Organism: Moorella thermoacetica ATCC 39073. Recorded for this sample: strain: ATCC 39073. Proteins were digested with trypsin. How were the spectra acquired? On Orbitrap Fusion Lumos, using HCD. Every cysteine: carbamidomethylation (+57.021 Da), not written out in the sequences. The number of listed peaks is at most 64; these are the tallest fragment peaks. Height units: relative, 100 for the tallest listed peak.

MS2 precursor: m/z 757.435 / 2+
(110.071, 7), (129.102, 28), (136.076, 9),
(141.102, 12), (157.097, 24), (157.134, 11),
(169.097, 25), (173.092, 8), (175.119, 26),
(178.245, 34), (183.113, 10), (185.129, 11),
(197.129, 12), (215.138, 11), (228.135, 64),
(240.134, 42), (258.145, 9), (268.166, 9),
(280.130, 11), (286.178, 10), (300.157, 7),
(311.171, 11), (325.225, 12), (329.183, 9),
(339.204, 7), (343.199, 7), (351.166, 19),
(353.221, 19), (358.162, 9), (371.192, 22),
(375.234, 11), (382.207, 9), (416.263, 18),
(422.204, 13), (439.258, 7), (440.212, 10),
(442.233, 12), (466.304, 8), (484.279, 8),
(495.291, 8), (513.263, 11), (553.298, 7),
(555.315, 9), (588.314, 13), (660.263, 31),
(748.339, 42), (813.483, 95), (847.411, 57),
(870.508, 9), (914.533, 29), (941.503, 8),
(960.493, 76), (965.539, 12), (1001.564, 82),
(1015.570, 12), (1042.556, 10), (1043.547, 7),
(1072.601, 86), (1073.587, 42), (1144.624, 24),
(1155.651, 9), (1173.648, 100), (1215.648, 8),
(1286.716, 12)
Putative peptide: GVALTASTPIVESIR
Est. probability: 99%
Modifications: none | Elemental formula: C66H116N18O22 | Matched intensity: 46% | Bond coverage: 9 of 14 | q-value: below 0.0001 | Measured neutral mass: 1512.855 Da | Order taken from the database: G1-V2, P9-E12, S13-I14
Assignments:
(110.071, 7) unknown, (129.102, 28) a2, (136.076, 9) unknown,
(141.102, 12) unknown, (157.097, 24) b2, (157.134, 11) internal AL-CO,
(169.097, 25) unknown, (173.092, 8) internal TA, (175.119, 26) y1,
(178.245, 34) unknown, (183.113, 10) unknown, (185.129, 11) internal AL,
(197.129, 12) internal LT-H2O, (215.138, 11) internal LT, (228.135, 64) b3,
(240.134, 42) unknown, (258.145, 9) unknown, (268.166, 9) internal ALT-H2O,
(280.130, 11) unknown, (286.178, 10) internal ALT, (300.157, 7) unknown,
(311.171, 11) unknown, (325.225, 12) unknown, (329.183, 9) unknown,
(339.204, 7) unknown, (343.199, 7) unknown, (351.166, 19) unknown,
(353.221, 19) unknown, (358.162, 9) unknown, (371.192, 22) unknown,
(375.234, 11) y3, (382.207, 9) unknown, (416.263, 18) unknown,
(422.204, 13) unknown, (439.258, 7) internal PIVE, (440.212, 10) unknown,
(442.233, 12) unknown, (466.304, 8) unknown, (484.279, 8) unknown,
(495.291, 8) b6-H2O, (513.263, 11) unknown, (553.298, 7) unknown,
(555.315, 9) unknown, (588.314, 13) unknown, (660.263, 31) unknown,
(748.339, 42) unknown, (813.483, 95) y7, (847.411, 57) unknown,
(870.508, 9) unknown, (914.533, 29) y8, (941.503, 8) unknown,
(960.493, 76) unknown, (965.539, 12) unknown, (1001.564, 82) y9,
(1015.570, 12) unknown, (1042.556, 10) unknown, (1043.547, 7) unknown,
(1072.601, 86) y10, (1073.587, 42) unknown, (1144.624, 24) unknown,
(1155.651, 9) unknown, (1173.648, 100) y11, (1215.648, 8) unknown,
(1286.716, 12) unknown